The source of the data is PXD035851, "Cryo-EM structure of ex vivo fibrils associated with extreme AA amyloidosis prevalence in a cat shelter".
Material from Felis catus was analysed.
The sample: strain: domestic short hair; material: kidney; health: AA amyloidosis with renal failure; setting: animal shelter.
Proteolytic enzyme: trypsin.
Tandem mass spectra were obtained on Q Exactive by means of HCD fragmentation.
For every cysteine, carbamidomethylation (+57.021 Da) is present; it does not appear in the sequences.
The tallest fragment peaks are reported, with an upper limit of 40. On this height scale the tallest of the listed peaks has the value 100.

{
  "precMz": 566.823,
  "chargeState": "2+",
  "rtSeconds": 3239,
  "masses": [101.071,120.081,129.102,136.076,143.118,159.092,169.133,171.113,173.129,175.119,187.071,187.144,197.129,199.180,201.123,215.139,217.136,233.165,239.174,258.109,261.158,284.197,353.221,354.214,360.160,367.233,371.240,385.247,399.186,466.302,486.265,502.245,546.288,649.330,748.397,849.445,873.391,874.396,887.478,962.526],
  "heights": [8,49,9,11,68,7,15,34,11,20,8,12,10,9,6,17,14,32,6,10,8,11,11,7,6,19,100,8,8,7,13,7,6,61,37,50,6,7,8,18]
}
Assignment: GILTVYDPVR
Confidence: near certain, 99%
PTMs: none
Chemical formula: C52H85N13O15
Calculated mass: 1131.6288 Da
Explained intensity: 71%
Bonds covered: 7 of 9
Taxon: Felis catus
Precursor neutral mass: 1131.631 Da
Ions assigned:
m/z 175.119: y1
m/z 371.240: y3
m/z 486.265: y4
m/z 649.330: y5
m/z 748.397: y6
m/z 849.445: y7
m/z 962.526: y8
m/z 171.113: b2
m/z 284.197: b3
m/z 385.247: b4
m/z 354.214: y3-NH3
m/z 367.233: b4-H2O
m/z 466.302: b5-H2O
m/z 143.118: a2
m/z 169.133: int. PV-CO
m/z 173.129: int. TV-CO
m/z 187.144: int. LT-CO
m/z 197.129: int. PV
m/z 201.123: int. TV
m/z 215.139: int. LT
m/z 136.076: imm Y